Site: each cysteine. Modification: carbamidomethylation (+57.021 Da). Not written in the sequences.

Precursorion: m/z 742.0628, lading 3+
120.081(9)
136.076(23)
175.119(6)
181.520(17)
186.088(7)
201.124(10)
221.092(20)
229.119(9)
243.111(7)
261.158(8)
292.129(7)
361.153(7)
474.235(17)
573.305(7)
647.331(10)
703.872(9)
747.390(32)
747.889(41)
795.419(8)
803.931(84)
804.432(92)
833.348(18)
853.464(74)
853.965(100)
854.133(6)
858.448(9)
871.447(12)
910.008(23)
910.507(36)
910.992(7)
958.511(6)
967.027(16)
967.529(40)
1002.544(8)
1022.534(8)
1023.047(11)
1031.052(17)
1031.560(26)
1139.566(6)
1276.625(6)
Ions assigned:
* 120.081 = immonium F
* 136.076 = immonium Y
* 175.119 = y1
* 186.088 = AN internal
* 201.124 = LS internal
* 221.092 = b2
* 243.111 = GAN internal
* 292.129 = b3
* 647.331 = y10^2
* 703.872 = y11^2
* 747.390 = y12^2
* 747.889 = y12^2+i
* 795.419 = y13-NH3^2
* 803.931 = y13^2
* 804.432 = y13^2+i
* 853.464 = y14^2
* 853.965 = y14^2+i
* 871.447 = y7
* 910.008 = y15^2
* 910.507 = y15^2+i
* 958.511 = y16-NH3^2
* 967.027 = y16^2
* 1002.544 = y17^2
* 1022.534 = y18-NH3^2
* 1031.052 = y18^2
* 1031.560 = y18^2+i
* 1139.566 = y9-NH3
* 1276.625 = y10-NH3
Candidate: YGANLVLSIHERPTGFFFR, probability 99%
Modified residues: none | Formula: C105H154N28O26 | Precursor mass error: +3.4 ppm | Share of listed intensity explained: 82% | Bond coverage: 11 of 18 | Residues the ladder does not order: H10-R12, P13-F18

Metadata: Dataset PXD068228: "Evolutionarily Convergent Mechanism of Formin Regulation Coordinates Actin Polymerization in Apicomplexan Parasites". Sampled organism(s): Toxoplasma gondii ME49. Experimental condition: strain: ME49; extract: in-gel tryptic digest. Protein cleavage by trypsin. For these measurements the instrument was Orbitrap Eclipse.